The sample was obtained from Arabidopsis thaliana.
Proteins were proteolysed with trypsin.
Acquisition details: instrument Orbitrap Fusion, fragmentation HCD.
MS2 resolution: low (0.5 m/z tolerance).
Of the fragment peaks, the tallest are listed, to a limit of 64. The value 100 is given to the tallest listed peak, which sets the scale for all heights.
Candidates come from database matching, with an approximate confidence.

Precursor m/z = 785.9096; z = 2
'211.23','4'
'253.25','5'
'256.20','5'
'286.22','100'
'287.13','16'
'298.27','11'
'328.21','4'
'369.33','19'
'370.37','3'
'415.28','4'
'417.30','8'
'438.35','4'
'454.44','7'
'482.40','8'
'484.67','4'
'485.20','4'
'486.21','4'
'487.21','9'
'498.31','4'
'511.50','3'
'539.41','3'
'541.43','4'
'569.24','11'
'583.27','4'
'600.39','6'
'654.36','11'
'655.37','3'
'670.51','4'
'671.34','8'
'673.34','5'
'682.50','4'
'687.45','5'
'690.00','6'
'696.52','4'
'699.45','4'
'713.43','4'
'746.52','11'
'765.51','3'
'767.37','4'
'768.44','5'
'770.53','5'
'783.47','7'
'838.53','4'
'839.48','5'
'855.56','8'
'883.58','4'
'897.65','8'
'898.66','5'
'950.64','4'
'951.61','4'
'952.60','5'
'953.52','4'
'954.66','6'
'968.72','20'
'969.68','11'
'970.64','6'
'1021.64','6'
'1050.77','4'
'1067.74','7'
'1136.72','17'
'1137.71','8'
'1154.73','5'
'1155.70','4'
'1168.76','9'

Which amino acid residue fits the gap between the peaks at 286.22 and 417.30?
The match is methionine (M): gap 131.08, residue mass 131.04.

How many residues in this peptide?
A total of 16 residues.

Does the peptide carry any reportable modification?
No.

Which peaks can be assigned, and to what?
ion	m/z
y3	286.22
y4	417.30
b3	298.27
b4	369.33
b5	482.40
b6	539.41
b7	654.36
b8	783.47
b9	897.65
b10	968.72
b11	1067.74
b12	1154.73
y8-H2O	770.53
b8-H2O	765.51
b10-H2O	950.64
b12-H2O	1136.72
a5	454.44
a6	511.50
b4 M+1	370.37
b7 M+1	655.37
b9 M+1	898.66
b10 M+1	969.68
b12 M+1	1155.70

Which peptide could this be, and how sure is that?
LALALGDENAVSMPVA (firm, 99%)

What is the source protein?
Glyoxylate/succinic semialdehyde reductase 1 (GLYR1, Q9LSV0), residues 242 to 257 (shared; other genes: 1).

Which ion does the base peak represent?
m/z 286.22 represents y3, namely the last 3 residues (PVA), charge 1+.